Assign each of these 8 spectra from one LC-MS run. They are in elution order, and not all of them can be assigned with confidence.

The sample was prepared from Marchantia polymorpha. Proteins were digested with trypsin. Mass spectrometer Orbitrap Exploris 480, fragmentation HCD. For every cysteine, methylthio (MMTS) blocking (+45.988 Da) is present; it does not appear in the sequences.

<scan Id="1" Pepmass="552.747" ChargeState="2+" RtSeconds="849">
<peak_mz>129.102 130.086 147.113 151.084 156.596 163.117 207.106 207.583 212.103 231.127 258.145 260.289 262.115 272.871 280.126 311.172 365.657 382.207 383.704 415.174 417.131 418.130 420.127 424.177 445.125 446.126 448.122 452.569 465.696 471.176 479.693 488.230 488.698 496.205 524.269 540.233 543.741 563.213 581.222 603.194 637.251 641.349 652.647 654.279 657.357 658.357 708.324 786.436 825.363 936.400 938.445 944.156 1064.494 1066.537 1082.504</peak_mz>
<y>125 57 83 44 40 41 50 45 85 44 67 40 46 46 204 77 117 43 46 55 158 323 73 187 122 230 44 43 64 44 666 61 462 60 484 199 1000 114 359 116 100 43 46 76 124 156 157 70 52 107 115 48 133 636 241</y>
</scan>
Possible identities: not identified

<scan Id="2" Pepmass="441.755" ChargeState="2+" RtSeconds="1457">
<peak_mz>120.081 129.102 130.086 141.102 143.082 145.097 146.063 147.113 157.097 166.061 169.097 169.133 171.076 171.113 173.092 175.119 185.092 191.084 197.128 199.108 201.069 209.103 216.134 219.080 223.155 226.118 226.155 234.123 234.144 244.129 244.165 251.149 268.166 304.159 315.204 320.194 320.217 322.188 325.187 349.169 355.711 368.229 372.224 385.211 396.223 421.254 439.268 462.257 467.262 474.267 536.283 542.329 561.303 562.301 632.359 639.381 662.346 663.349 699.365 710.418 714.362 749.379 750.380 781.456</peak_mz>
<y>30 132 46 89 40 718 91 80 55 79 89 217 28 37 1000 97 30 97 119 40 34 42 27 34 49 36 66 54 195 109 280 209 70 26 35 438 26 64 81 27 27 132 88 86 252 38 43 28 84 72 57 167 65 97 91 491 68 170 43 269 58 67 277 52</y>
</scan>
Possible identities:
* TAAPVAGAPK: 0.99
Ion assignments: 129.10 is y1-H2O, 130.09 is y1-NH3, 141.10 is AP-CO internal, 143.08 is AA internal, 145.10 is a2, 147.11 is y1, 169.10 is AP internal, 169.13 is PV-CO internal, 171.11 is VA internal, 173.09 is b2, 197.13 is PV internal, 216.13 is a3, 226.12 is b3-H2O, 226.16 is y2-H2O, 244.13 is b3, 244.17 is y2, 268.17 is APV internal, 315.20 is y3, 320.19 is y7^2+, 325.19 is PVAG internal, 355.71 is y8^2+, 372.22 is y4, 396.22 is PVAGA internal, 542.33 is y6, 639.38 is y7, 710.42 is y8, 781.46 is y9

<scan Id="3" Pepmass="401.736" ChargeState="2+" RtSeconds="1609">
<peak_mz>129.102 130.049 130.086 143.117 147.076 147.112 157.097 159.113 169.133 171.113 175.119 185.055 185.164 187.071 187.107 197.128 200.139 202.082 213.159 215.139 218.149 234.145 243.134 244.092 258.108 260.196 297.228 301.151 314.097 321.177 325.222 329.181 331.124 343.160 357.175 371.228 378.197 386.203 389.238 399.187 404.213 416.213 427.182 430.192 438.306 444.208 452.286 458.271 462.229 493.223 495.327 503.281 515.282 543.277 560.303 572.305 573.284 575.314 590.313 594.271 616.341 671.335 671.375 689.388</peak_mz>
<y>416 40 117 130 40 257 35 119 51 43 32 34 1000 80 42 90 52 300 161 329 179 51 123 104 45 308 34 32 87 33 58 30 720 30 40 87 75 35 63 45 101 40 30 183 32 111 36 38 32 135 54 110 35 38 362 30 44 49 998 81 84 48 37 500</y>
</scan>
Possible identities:
* IVSNEIK: 0.95
Ion assignments: 129.10 is y1-H2O, 130.09 is y1-NH3, 147.11 is y1, 159.11 is VS-CO internal, 185.16 is a2, 187.11 is VS internal, 202.08 is SN internal, 213.16 is b2, 215.14 is EI-CO internal, 243.13 is EI internal, 244.09 is NE internal, 260.20 is y2, 301.15 is VSN internal, 331.12 is SNE internal, 357.18 is NEI internal, 371.23 is y3-H2O, 389.24 is y3, 430.19 is VSNE internal, 444.21 is SNEI internal, 503.28 is y4, 515.28 is a5, 543.28 is b5, 572.31 is y5-H2O, 573.28 is y5-NH3, 590.31 is y5, 671.38 is y6-H2O, 689.39 is y6

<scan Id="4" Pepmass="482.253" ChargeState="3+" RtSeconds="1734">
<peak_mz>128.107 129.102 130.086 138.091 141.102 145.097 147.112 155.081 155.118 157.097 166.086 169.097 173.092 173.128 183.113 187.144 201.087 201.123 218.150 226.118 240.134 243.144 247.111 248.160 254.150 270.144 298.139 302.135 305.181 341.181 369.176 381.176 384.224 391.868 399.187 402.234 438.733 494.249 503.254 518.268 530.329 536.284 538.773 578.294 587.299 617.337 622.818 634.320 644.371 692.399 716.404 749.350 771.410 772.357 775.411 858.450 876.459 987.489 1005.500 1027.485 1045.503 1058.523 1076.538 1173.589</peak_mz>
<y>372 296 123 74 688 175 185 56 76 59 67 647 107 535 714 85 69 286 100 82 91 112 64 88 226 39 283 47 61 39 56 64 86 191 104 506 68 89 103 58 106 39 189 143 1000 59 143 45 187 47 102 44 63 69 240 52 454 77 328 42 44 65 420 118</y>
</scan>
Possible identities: unidentified

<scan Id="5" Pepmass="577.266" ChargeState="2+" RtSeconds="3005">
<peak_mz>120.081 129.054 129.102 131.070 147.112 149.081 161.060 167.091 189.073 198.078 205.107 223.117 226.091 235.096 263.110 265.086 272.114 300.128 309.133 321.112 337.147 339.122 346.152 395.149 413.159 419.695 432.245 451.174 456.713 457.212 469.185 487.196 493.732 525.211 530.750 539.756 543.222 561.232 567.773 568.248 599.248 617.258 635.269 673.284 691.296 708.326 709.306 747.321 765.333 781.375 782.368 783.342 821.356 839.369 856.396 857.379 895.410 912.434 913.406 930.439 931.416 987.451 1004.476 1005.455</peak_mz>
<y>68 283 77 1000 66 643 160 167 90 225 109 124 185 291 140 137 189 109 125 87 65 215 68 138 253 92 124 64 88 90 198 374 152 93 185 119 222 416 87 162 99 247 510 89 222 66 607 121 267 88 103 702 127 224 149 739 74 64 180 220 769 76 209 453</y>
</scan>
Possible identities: no peptide assigned

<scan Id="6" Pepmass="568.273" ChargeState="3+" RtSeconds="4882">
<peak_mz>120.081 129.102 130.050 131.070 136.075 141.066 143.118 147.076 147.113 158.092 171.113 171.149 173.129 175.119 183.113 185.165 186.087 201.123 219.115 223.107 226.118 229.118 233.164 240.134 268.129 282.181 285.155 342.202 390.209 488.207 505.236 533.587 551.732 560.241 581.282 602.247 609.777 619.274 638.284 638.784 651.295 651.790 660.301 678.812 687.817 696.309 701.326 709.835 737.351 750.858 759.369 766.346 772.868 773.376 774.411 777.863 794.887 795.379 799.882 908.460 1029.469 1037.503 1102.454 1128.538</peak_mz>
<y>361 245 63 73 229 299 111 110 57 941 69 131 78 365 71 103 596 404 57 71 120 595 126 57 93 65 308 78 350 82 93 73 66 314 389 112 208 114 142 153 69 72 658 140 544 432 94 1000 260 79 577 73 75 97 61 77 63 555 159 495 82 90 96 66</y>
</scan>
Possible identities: no confident match

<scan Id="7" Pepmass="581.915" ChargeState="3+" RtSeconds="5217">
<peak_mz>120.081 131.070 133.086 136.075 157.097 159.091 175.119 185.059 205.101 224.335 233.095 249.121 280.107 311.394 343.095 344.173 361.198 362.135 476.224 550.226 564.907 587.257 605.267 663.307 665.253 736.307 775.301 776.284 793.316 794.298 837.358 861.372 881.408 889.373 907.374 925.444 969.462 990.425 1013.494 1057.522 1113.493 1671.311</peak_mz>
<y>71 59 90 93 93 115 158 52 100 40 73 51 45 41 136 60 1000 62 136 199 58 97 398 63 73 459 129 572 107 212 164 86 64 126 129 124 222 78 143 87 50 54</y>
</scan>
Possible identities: unidentified

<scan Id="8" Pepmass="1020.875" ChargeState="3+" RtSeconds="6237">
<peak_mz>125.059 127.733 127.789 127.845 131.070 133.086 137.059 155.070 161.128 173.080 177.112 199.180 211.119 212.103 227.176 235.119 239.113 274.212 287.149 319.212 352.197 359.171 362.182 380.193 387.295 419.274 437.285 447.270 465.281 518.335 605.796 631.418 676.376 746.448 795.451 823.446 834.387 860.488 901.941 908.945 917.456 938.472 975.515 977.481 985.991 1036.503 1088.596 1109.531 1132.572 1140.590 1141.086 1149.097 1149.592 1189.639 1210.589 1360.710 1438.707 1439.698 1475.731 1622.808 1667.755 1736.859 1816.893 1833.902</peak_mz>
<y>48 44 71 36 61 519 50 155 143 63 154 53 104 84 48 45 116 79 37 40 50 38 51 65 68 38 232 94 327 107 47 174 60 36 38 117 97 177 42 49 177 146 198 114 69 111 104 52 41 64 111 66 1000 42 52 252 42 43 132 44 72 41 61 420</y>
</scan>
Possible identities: unknown